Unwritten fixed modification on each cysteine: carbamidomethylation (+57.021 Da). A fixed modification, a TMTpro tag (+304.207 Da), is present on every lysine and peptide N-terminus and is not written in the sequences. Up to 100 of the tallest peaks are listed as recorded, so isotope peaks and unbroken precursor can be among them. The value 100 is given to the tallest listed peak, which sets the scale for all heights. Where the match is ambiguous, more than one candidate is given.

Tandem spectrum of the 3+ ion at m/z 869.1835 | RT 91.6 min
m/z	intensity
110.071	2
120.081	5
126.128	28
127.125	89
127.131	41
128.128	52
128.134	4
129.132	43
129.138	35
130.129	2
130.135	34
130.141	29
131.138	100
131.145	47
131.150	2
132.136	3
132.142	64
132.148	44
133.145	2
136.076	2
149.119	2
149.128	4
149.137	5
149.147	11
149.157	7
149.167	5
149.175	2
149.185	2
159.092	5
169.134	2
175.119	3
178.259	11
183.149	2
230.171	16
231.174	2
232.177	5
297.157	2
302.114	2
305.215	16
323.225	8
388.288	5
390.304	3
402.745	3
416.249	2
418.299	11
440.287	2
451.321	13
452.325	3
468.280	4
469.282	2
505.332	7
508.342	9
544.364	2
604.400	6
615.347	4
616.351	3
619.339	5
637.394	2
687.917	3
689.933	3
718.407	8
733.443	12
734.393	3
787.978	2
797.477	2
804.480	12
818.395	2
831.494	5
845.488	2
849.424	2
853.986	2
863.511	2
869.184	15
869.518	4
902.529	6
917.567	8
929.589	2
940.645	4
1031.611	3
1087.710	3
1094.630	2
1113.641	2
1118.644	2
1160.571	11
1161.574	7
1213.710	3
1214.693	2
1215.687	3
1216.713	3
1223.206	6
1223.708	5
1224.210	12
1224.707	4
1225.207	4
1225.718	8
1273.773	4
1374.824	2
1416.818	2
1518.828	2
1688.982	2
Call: LSVEALNSLTGEFKGK
Conf.: 99%
Chemical formula: C99[13C]21H200N22[15N]6O34
Precursor error: -0.8 ppm
Cleavages seen: 14 of 15
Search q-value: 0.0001
Protein: Creatine kinase M-type (Ckm, P07310)
Protein's organism: Mus musculus
Order not fixed by the main ion series: G11-E12
Marked peaks:
120.08  imm F
126.13  tag reporter
127.13  tag reporter
127.13  tag reporter
128.13  tag reporter
128.13  tag reporter
129.13  tag reporter
129.14  tag reporter
130.13  tag reporter
130.14  tag reporter
130.14  tag reporter
131.14  tag reporter
131.15  tag reporter
131.15  tag reporter
132.14  tag reporter
132.14  tag reporter
132.15  tag reporter
133.15  tag reporter
305.22  intact tag
390.30  a1
418.30  b1
451.32  y1
452.33  y1 isotope
505.33  b2
508.34  y2
544.36  y4^2
604.40  b3
637.39  y6^2
687.92  y7^2
733.44  b4
787.98  y9^2
804.48  b5
863.51  parent-NH3^3
869.18  parent^3
869.52  parent^3 isotope
917.57  b6
940.65  y3
1031.61  b7
1087.71  y4
1094.63  y15^2
1118.64  b8
1213.71  b9-H2O
1273.77  y6
1374.82  y7
1518.83  b12
1688.98  y10

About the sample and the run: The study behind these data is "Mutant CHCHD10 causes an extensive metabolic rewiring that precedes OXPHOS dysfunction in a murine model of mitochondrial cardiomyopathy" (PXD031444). organism=Mus musculus. Experimental condition: material: heart. Peptides were generated by digestion with trypsin. Peptides were fragmented with HCD and the spectra were recorded on Orbitrap Fusion Lumos.